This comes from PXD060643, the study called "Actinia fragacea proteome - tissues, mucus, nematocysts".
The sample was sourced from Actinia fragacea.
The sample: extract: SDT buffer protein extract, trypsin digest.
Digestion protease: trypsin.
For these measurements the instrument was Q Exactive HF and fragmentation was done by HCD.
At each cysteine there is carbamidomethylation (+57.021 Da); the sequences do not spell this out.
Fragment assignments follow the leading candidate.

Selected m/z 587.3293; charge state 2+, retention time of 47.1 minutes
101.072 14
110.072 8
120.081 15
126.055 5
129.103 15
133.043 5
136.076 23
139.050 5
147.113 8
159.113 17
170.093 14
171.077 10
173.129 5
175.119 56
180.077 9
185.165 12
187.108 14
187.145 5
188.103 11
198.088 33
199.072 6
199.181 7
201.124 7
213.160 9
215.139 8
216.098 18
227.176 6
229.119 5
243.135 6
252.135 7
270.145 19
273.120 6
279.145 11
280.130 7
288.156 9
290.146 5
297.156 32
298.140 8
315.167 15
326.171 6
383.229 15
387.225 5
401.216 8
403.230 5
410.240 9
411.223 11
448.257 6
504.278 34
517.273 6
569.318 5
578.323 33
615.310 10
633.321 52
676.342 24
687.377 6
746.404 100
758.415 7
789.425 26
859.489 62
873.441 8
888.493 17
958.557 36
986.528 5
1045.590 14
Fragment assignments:
mz,ion
175.119,y1 +R
290.146,y2 +D
403.230,y3 +L
504.278,y4 +T
633.321,y5 +E
746.404,y6 +L
859.489,y7 +I
958.557,y8 +V
1045.590,y9 +S
216.098,b2 +QS
315.167,b3 +V
273.120,y2-NH3
615.310,y5-H2O
198.088,b2-H2O
199.072,b2-NH3
297.156,b3-H2O
298.140,b3-NH3
410.240,b4-H2O
411.223,b4-NH3
101.072,a1
188.103,a2
578.323,precursor-H2O++
159.113,int(SV-CO)
185.165,int(VI-CO)
187.108,int(SV)
187.145,int(TL-CO)
199.181,int(IL-CO)
201.124,int(LD-CO)
213.160,int(VI)
215.139,int(TL)
227.176,int(IL)
229.119,int(LD)
243.135,int(LE)
First choice: QSVILETLDR, near certain, 99%
Modifications: none | Bond coverage: 9 of 9 | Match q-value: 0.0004 | Stretches of unproven order: none